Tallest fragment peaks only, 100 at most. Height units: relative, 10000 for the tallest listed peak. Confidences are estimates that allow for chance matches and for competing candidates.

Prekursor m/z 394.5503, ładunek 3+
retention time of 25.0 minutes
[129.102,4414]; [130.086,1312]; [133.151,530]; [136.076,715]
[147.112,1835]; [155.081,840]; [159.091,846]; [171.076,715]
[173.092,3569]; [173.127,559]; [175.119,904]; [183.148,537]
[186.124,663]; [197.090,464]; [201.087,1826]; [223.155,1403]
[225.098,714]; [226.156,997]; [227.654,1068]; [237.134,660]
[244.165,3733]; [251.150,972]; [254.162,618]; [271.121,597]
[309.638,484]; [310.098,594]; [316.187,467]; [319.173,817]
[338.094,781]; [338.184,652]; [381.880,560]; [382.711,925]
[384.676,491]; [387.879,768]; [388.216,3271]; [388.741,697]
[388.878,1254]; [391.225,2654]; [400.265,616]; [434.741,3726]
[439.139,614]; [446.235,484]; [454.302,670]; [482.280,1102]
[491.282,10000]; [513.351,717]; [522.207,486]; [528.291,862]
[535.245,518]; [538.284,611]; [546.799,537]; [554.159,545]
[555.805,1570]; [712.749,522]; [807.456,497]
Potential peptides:
- AELSPRPGAAGR	high
PTMs: none
Formula: C49H84N18O16
Calculated monoisotopic mass: 1180.6313 Da
Mass error: -1.9 ppm
Bond coverage: 6 of 11
From protein: Translation initiation factor eIF2B subunit delta (Eif2b4, A0A8C2MHI5)
Residues: 39-50
Precursor neutral mass: 1180.629 Da
Order not shown by the fragments: P5-R6, P7-G11
Assignments:
internal PG: 155.08
a(2): 173.09
y(1): 175.12
b(2): 201.09
internal PR: 254.16
y(8)-17^2+: 382.71
parent-17^3+: 388.88
y(8)^2+: 391.23
y(9)^2+: 434.74
y(10)-18^2+: 482.28
y(10)^2+: 491.28
y(6): 528.29
y(11)-18^2+: 546.80
y(11)^2+: 555.81

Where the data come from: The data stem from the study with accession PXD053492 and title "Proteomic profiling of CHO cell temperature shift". The sample was sourced from Cricetulus griseus. Sample conditions: strain: CHO-K1 (monoclonal antibody producing); material: cells; medium: SFM-II; treatment: temperature shift to 31 °C. Digestion was done with trypsin. Precursors were fragmented using HCD; instrument: Orbitrap Eclipse.